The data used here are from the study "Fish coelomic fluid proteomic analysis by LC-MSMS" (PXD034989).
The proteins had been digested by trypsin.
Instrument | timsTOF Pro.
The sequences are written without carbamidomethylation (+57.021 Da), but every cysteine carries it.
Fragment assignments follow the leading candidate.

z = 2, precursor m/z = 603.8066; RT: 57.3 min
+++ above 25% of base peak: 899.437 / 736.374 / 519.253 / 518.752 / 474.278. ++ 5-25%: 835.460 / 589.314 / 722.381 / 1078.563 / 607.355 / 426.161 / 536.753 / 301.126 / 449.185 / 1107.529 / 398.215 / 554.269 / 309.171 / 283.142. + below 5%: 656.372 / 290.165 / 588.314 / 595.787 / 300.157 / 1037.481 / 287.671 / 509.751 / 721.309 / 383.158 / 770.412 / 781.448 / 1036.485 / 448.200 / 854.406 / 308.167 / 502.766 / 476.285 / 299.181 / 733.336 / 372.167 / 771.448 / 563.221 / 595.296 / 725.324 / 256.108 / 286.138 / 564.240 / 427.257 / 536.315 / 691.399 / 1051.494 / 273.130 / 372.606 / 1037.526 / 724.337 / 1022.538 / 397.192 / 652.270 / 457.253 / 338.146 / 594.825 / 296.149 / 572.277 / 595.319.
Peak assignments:
474.278 → y3
589.314 → y4
736.374 → y5
899.437 → y6
1036.485 → y7
518.752 → y7++
1107.529 → y8
554.269 → y8++
308.167 → b3
733.336 → b6
457.253 → y3-NH3
572.277 → y4-NH3
509.751 → y7-H2O++
290.165 → b3-H2O
595.296 → parent-NH3++
301.126 → internal HY
372.167 → internal AHY
426.161 → internal YFD
563.221 → internal HYFD
519.253 → y7++ M+1
1037.481 → y7 M+1
Sequence: VAHYFDWIR
Estimated probability: 0.99
Could also be: nothing close
Error: +0.4 ppm
Explained intensity: 62%
Backbone bonds with an ion: 6 of 8
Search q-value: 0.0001
Observed mass: 1205.599 Da
Stretches of unproven order: W7-R9